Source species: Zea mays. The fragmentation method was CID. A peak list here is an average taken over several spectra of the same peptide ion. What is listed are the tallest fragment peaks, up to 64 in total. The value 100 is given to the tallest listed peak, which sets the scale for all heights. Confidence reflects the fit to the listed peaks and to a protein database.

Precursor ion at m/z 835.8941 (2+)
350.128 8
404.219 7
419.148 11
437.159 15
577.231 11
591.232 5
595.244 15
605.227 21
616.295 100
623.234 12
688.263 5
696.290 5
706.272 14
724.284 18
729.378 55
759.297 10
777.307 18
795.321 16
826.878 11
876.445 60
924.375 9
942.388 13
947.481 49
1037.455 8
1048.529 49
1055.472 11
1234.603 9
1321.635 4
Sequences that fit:
1) SDFSWTAFLPDGATR [high]
Modified residues: none
Chemical formula: C76H107N19O24
Intensity explained: 95%
Residues the ladder does not order: S1-F3, P10-D11, G12-R15
Peak assignments:
350.128	b3
404.219	y4
419.148	b4-18
437.159	b4
595.244	a5
605.227	b5-18
616.295	y6
623.234	b5
696.290	a6
706.272	b6-18
724.284	b6
729.378	y7
777.307	b7-18
795.321	b7
826.878	prec-18^2
876.445	y8
924.375	b8-18
942.388	b8
947.481	y9
1037.455	b9-18
1048.529	y10
1055.472	b9
1234.603	y11
1321.635	y12